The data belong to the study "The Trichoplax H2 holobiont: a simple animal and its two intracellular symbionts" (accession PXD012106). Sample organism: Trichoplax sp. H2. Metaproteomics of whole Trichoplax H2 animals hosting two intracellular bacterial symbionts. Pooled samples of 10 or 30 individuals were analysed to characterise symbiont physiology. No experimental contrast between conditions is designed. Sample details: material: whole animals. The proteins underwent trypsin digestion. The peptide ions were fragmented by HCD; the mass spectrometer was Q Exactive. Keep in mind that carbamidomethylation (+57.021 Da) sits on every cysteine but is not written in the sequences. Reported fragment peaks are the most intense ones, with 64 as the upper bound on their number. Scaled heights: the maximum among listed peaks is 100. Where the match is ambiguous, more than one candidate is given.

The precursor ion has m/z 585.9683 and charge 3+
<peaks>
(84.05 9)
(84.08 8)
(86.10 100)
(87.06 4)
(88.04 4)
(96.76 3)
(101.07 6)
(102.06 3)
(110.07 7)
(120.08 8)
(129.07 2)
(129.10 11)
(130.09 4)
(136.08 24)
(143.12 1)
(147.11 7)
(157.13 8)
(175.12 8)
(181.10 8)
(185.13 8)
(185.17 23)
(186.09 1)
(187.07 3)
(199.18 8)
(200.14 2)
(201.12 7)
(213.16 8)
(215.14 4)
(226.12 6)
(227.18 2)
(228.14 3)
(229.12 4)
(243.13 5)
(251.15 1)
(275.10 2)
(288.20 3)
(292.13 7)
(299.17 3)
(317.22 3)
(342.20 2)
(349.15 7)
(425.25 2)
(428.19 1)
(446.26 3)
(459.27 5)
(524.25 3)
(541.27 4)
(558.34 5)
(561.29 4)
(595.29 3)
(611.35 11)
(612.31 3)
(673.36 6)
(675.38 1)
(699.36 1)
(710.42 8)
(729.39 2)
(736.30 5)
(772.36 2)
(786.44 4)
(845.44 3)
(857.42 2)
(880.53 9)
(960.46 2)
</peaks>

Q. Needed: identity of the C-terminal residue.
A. Lysine (K).

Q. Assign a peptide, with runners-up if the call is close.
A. {"QNANIALADGNIDEGIK": 0.99}

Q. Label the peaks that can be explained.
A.
| m/z | ion |
|---|---|
| 84.05 | immonium E-18 |
| 84.08 | immonium K-17 |
| 86.10 | immonium L/I |
| 87.06 | immonium N |
| 88.04 | immonium D |
| 101.07 | a1 |
| 102.06 | immonium E |
| 129.10 | y1-18 |
| 130.09 | y1-17 |
| 147.11 | y1 |
| 299.17 | internal ANI |
| 317.22 | y3 |
| 428.19 | b4 |
| 446.26 | y4 |
| 524.25 | b5-17 |
| 541.27 | b5 |
| 561.29 | y5 |
| 595.29 | b6-17 |
| 612.31 | b6 |
| 845.44 | y8 |
| 960.46 | y9 |

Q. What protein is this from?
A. STI1 domain-containing protein (TRIADDRAFT_37729, B3RY90, Trichoplax adhaerens), residues 124 to 140.